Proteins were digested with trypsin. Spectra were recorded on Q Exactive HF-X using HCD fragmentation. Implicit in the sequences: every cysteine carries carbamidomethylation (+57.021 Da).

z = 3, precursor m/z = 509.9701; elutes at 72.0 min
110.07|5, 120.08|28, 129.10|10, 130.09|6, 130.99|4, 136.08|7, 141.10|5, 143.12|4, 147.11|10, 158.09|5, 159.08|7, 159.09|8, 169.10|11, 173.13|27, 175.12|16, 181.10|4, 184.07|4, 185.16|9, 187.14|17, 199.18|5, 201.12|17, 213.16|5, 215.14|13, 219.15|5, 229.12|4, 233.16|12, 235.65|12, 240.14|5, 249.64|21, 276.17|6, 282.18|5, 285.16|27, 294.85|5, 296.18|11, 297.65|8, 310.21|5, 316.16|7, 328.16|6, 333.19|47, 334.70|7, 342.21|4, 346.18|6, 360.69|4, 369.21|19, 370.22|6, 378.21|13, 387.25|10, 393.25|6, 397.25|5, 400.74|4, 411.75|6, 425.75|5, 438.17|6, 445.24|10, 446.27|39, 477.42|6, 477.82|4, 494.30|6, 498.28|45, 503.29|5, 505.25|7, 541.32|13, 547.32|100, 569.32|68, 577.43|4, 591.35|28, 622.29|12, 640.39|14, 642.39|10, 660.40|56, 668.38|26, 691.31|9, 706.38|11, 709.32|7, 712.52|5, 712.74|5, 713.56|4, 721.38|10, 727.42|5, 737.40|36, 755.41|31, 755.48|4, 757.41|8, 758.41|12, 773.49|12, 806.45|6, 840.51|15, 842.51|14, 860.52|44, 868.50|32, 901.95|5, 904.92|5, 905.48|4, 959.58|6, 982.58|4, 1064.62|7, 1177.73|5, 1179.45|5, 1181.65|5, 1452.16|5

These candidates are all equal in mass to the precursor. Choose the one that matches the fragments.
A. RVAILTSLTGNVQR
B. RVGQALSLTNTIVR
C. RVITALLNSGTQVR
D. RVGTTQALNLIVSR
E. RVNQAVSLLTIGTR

Pick E, RVNQAVSLLTIGTR. Matched b and y fragment ions: 1 for A, 1 for B, 2 for C, 1 for D and 20 for E.

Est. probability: 99%
Assigned peaks: {"120.08": "b2-NH3²⁺", "158.09": "y1-NH3", "159.08": "int. GT", "173.13": "int. SL-CO", "175.12": "y1", "187.14": "int. LT-CO", "201.12": "int. SL", "215.14": "int. LT", "249.64": "b4²⁺", "276.17": "y2", "285.16": "b5²⁺", "316.16": "y3-NH3", "333.19": "y3", "334.70": "b6²⁺", "369.21": "b7-H2O²⁺", "370.22": "b3", "378.21": "b7²⁺", "387.25": "y7²⁺", "425.75": "b8-H2O²⁺", "446.27": "y4", "498.28": "b4", "541.32": "a5", "547.32": "y5", "569.32": "b5", "640.39": "a6", "642.39": "y6-H2O", "660.40": "y6", "668.38": "b6", "727.42": "a7", "737.40": "b7-H2O", "755.41": "b7", "755.48": "y7-H2O", "773.49": "y7", "840.51": "a8", "842.51": "y8-H2O", "860.52": "y8", "868.50": "b8", "959.58": "y9", "1064.62": "b10-H2O"}
Another precursor seems to contribute: DANHAISLDPTFVK (3+, m/z 509.93): y1 147.11, y3 393.25, b4 438.17, y4 494.30, y5 591.35, b6 622.29, y6 706.38, b7 709.32